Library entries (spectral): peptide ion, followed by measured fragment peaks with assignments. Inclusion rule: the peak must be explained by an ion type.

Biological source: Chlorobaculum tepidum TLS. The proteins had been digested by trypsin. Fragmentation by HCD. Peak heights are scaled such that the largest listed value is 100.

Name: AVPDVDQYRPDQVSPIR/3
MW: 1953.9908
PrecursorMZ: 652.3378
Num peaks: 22
185.092 23 int(SP)
213.087 52 int(PD)
288.203 6 y2
312.156 11 int(VPD)
368.229 8 y3-17
385.256 8 y3
427.183 6 int(PDVD)
472.286 6 y4
534.303 5 y9^2
571.360 5 y5
595.635 23 y15^3
595.971 31 y15^3+i
615.835 9 y10^2
671.354 14 y11-17^2
679.863 47 y11^2
699.415 42 y6
737.376 42 y12^2
786.910 73 y13^2
835.415 6 y14-18^2
844.423 100 y14^2
892.948 72 y15^2
911.494 19 y8
Assignment confidence: 99%

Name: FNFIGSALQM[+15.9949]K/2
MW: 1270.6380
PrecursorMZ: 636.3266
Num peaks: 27
185.128 5 int(AL)
230.149 5 y2-64
234.123 12 a2
242.150 3 int(LQ)
245.092 15 b2-17
262.118 100 b2
294.148 14 y2
329.183 5 int(IGSA)
358.208 3 y3-64
392.160 3 b3-17
404.196 7 y3-18
405.180 9 y3-17
409.187 31 b3
422.207 7 y3
471.291 3 y4-64
535.291 9 y4
542.328 3 y5-64
606.325 4 y5
629.361 6 y6-64
686.384 46 y7-64
693.360 10 y6
750.382 60 y7
799.468 21 y8-64
863.466 25 y8
946.536 17 y9-64
1010.533 18 y9
1124.576 4 y10
Assignment confidence: 99%

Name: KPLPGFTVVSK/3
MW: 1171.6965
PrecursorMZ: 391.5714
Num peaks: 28
183.113 12 int(TV-18)
183.149 33 int(PL-28)
187.107 18 int(VS)
199.145 6 int(VV)
201.123 23 int(TV)
205.097 8 int(GF)
211.144 15 int(PL)
216.134 24 y2-18
226.155 22 b2
234.145 100 y2
300.192 7 int(TVV)
302.150 9 int(PGF)
312.178 14 b6-17^2
315.203 6 y3-18
321.229 38 b3-18
322.213 11 b3-17
333.214 51 y3
339.239 43 b3
408.735 12 y8-18^2
432.282 23 y4
475.303 11 b5-18
493.314 59 b5
533.330 20 y5
622.370 7 b6-18
640.383 27 b6
719.409 11 y7-18
723.422 10 b7-18
816.463 12 y8-18
Assignment confidence: 99%